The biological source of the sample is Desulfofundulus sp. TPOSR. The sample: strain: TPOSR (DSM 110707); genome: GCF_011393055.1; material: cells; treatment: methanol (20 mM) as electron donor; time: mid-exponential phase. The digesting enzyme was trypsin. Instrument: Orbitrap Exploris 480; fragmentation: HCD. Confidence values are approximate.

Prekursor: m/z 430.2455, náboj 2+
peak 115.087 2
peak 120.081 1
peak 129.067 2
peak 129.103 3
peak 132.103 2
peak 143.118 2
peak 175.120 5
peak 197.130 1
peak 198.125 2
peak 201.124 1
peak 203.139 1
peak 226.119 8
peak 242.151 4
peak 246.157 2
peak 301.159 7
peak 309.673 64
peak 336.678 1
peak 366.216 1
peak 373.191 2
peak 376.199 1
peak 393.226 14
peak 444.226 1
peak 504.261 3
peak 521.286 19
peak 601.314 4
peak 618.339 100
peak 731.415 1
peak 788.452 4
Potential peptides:
1. AGLPQFAR (high)
Modifications: none; Calculated monoisotopic mass: 858.4712 Da; Precursor mass error: +6.1 ppm; Backbone bonds with an ion: 7 of 7; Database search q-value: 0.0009; Protein match: protein acetyllysine N-acetyltransferase (SAMN02745219_02950, A0A1M6KR03); Measured neutral mass: 858.476 Da; Order not shown by the fragments: none
Fragment matches: 175.120: y(1); 246.157: y(2); 393.226: y(3); 521.286: y(4); 618.339: y(5); 309.673: y(5) 2+; 366.216: y(6) 2+; 788.452: y(7); 129.067: b(2); 242.151: b(3); 376.199: y(3)-NH3; 504.261: y(4)-NH3; 601.314: y(5)-NH3; 301.159: y(5)-NH3 2+; 198.125: int(PQ-CO); 226.119: int(PQ); 373.191: int(PQF); 444.226: int(PQFA); 120.081: F immonium